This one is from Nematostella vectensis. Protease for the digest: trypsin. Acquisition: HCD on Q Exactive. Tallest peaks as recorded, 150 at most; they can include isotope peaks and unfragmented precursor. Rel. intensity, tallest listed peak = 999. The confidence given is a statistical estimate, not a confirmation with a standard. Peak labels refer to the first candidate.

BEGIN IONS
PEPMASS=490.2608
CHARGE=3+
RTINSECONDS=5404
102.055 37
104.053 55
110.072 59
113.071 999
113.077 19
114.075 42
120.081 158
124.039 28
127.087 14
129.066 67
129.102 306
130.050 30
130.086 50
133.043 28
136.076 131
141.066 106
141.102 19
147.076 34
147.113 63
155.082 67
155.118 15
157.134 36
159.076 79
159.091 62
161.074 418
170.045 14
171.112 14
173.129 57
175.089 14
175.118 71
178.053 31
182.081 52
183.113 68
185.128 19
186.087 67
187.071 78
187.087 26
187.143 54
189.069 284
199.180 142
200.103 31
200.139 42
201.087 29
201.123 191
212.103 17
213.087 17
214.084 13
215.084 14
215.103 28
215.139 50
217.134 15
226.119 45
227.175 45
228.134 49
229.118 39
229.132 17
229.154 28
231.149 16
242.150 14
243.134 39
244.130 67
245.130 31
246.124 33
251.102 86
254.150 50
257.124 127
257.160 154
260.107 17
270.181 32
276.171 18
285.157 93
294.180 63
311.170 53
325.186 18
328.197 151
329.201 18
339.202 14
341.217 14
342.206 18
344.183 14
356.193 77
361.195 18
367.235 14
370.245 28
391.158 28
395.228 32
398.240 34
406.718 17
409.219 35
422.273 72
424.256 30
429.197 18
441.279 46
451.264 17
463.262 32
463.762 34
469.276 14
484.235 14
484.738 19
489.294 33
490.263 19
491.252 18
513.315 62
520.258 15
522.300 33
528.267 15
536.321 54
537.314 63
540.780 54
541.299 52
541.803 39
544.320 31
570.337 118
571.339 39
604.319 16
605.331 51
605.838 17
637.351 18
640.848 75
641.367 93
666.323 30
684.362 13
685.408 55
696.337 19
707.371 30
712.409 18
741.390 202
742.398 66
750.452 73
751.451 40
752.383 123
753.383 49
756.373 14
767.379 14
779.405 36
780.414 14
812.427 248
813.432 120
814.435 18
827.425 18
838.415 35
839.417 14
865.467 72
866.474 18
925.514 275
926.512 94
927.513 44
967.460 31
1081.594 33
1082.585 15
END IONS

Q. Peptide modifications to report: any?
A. No, none.

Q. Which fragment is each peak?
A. y1+ +K at 147.11 | y2+ +F at 294.18 | y3+ +K at 422.27 | y5+ +FD at 684.36 | y6+ +G at 741.39 | y7+ +A at 812.43 | y7++ at 406.72 | y8+ +L at 925.51 | y8++ at 463.26 | y10+ +GV at 1081.59 | y10++ at 541.30 | y12++ +GA at 605.33 | y13++ +A at 640.85 | b2+ +GM at 189.07 | b3+ +A at 260.11 | y1-H2O+ at 129.10 | y1-NH3+ at 130.09 | y2-H2O+ at 276.17 | b10-H2O+ at 767.38 | a2+ at 161.07 | int. GAG at 186.09 | int. AGA at 200.10 | int. AGV at 228.13 | int. LAG at 242.15 | int. AGAG at 257.12 | int. GVL at 270.18 | int. GAGV at 285.16 | int. AGVL at 341.22 | int. AGFD at 391.16 | imm. M at 104.05 | imm. F at 120.08 | y8++ isotope at 463.76 | y10++ isotope at 541.80 | y12++ isotope at 605.84 | y6+ isotope at 742.40 | y7+ isotope at 813.43 | y7+ 2nd isotope at 814.44 | y8+ isotope at 926.51 | y8+ 2nd isotope at 927.51

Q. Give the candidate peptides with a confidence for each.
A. GMAGAGVLAGFDKFK
P(correct): 99%

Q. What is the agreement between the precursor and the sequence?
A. m/z calculated: 490.2588. Resulting error: +4.2 ppm.

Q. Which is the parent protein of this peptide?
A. ADP/ATP translocase (NEMVEDRAFT_v1g239511, A7RN38), residues 279 to 293; the same sequence is also encoded elsewhere (other genes: 2).